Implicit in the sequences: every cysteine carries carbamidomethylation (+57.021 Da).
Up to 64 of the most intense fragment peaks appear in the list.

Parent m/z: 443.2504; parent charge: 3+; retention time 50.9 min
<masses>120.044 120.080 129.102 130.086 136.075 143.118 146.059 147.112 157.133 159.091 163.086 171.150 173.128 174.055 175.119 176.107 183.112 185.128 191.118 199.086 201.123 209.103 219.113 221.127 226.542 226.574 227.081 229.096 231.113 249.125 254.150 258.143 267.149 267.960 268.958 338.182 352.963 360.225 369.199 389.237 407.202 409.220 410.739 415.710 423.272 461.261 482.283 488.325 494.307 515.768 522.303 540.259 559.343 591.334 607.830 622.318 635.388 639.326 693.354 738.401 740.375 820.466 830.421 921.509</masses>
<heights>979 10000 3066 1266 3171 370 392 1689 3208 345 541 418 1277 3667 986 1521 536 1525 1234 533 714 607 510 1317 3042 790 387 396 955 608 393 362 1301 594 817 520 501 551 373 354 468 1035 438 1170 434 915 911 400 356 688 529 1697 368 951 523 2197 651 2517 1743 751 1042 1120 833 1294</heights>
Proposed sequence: LAISLHAPTNYK
Estimated confidence: very high
Modifications: none | Monoisotopic mass: 1326.7296 Da | Cleavages seen: 7 of 11 | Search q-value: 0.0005 | Measured neutral mass: 1326.729 Da | Residues whose order the peaks leave open: S4-L5, P8-Y11
Marked peaks:
* 129.102 = y1-H2O
* 130.086 = y1-NH3
* 136.075 = imm Y
* 147.112 = y1
* 157.133 = a2
* 185.128 = b2
* 338.182 = int(SLH)
* 407.202 = y7-NH3++
* 409.220 = int(SLHA)
* 415.710 = y7++
* 515.768 = y9++
* 607.830 = y11++
* 622.318 = y5
* 635.388 = b6
* 693.354 = y6
* 830.421 = y7

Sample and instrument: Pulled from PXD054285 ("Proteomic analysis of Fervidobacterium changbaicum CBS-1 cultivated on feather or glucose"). Organism: Fervidobacterium changbaicum. Experimental condition: strain: CBS-1; genome: CP026721. Digestion protease: trypsin. Instrument | Orbitrap Exploris 480.